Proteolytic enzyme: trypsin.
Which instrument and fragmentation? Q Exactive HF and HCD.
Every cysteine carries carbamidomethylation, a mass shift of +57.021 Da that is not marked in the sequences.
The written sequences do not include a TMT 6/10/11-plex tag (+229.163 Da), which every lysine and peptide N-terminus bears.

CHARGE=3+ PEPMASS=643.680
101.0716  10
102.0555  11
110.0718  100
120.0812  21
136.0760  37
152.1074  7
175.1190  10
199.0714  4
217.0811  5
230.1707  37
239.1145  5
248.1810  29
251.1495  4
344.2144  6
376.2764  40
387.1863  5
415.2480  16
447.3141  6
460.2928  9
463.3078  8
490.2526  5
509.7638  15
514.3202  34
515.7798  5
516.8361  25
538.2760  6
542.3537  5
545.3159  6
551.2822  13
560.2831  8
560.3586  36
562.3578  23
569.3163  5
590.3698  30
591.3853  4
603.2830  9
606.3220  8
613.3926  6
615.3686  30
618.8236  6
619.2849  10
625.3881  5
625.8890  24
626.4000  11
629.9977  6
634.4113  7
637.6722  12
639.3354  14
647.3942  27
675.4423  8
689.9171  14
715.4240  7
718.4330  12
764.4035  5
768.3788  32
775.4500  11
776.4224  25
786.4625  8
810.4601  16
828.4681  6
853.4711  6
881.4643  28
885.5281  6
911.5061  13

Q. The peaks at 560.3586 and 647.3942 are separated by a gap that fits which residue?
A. Gap: 87.0356 | Match: serine (S) | Residue mass: 87.0320

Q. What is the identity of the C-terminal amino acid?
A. K, that is, lysine.

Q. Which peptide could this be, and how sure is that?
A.
* FFDEIHTYSPSK, probability 99%

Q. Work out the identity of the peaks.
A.
m/z 102.0555: E immonium
m/z 110.0718: H immonium
m/z 120.0812: F immonium
m/z 136.0760: Y immonium
m/z 230.1707: whole tag
m/z 239.1145: HT internal
m/z 251.1495: IH internal
m/z 376.2764: y1
m/z 463.3078: y2
m/z 509.7638: b6 2+
m/z 515.7798: y7-H2O 2+
m/z 542.3537: y3-H2O
m/z 551.2822: b7-H2O 2+
m/z 560.2831: b7 2+
m/z 560.3586: y3
m/z 637.6722: p-H2O 3+
m/z 639.3354: b3
m/z 647.3942: y4
m/z 768.3788: b4
m/z 810.4601: y5
m/z 853.4711: a5
m/z 881.4643: b5
m/z 911.5061: y6

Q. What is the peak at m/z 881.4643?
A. The peak at m/z 881.4643 is assigned to b5, which represents the first 5 residues (FFDEI), charge 1+.